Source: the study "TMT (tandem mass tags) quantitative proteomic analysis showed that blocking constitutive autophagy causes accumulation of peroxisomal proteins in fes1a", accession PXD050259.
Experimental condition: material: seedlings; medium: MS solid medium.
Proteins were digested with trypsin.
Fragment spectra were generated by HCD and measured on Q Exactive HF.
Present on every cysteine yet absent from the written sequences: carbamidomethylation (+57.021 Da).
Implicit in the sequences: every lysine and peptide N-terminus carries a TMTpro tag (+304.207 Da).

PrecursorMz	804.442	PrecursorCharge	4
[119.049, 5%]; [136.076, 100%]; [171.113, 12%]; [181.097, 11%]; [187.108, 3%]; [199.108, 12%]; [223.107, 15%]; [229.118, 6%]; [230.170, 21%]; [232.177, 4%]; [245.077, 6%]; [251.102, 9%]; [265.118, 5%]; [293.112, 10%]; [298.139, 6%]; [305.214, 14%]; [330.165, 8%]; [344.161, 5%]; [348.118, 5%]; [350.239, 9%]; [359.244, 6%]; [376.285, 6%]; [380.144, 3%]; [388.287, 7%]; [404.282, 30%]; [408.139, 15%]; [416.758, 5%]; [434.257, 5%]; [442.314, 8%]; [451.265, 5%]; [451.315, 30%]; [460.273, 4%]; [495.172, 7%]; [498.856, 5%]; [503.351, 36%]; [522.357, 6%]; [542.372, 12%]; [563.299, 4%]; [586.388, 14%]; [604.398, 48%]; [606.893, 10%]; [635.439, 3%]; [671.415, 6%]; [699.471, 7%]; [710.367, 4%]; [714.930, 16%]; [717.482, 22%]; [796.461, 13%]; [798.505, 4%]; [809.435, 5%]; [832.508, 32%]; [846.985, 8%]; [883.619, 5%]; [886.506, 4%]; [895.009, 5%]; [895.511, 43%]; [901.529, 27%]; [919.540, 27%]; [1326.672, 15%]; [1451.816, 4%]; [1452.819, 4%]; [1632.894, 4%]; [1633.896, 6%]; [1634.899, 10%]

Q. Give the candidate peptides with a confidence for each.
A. VVTIDSYEDVPTYSEESLKK
Chance of being right: 0.99
Other contenders: none in contention

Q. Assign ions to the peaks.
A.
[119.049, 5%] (unassigned); [136.076, 100%] (Y immonium); [171.113, 12%] (internal PT-CO); [181.097, 11%] (internal PT-H2O); [187.108, 3%] (unassigned); [199.108, 12%] (internal PT); [223.107, 15%] (internal SY-CO); [229.118, 6%] (internal ID); [230.170, 21%] (unassigned); [232.177, 4%] (unassigned); [245.077, 6%] (internal ED); [251.102, 9%] (internal SY); [265.118, 5%] (internal TY); [293.112, 10%] (internal YE); [298.139, 6%] (unassigned); [305.214, 14%] (whole tag); [330.165, 8%] (internal TID); [344.161, 5%] (unassigned); [348.118, 5%] (unassigned); [350.239, 9%] (unassigned); [359.244, 6%] (unassigned); [376.285, 6%] (a(1)); [380.144, 3%] (internal SYE); [388.287, 7%] (unassigned); [404.282, 30%] (b(1)); [408.139, 15%] (internal YED); [416.758, 5%] (unassigned); [434.257, 5%] (unassigned); [442.314, 8%] (y(2)++); [451.265, 5%] (unassigned); [451.315, 30%] (y(1)); [460.273, 4%] (unassigned); [495.172, 7%] (internal DSYE); [498.856, 5%] (y(3)++); [503.351, 36%] (b(2)); [522.357, 6%] (unassigned); [542.372, 12%] (y(4)++); [563.299, 4%] (unassigned); [586.388, 14%] (b(3)-H2O); [604.398, 48%] (b(3)); [606.893, 10%] (y(5)++); [635.439, 3%] (unassigned); [671.415, 6%] (y(6)++); [699.471, 7%] (b(4)-H2O); [710.367, 4%] (unassigned); [714.930, 16%] (y(7)++); [717.482, 22%] (b(4)); [796.461, 13%] (y(8)++); [798.505, 4%] (unassigned); [809.435, 5%] (unassigned); [832.508, 32%] (b(5)); [846.985, 8%] (y(9)++); [883.619, 5%] (y(2)); [886.506, 4%] (y(10)-H2O++); [895.009, 5%] (unassigned); [895.511, 43%] (y(10)++); [901.529, 27%] (b(6)-H2O); [919.540, 27%] (b(6)); [1326.672, 15%] (b(9)); [1451.816, 4%] (unassigned); [1452.819, 4%] (unassigned); [1632.894, 4%] (unassigned); [1633.896, 6%] (unassigned); [1634.899, 10%] (unassigned)
Looks chimeric with: EEFVYLAK/2 at m/z 803.97, with 522.357 y(2), 563.299 b(2), 635.439 y(3), 710.367 b(3), 798.505 y(4), 809.435 b(4)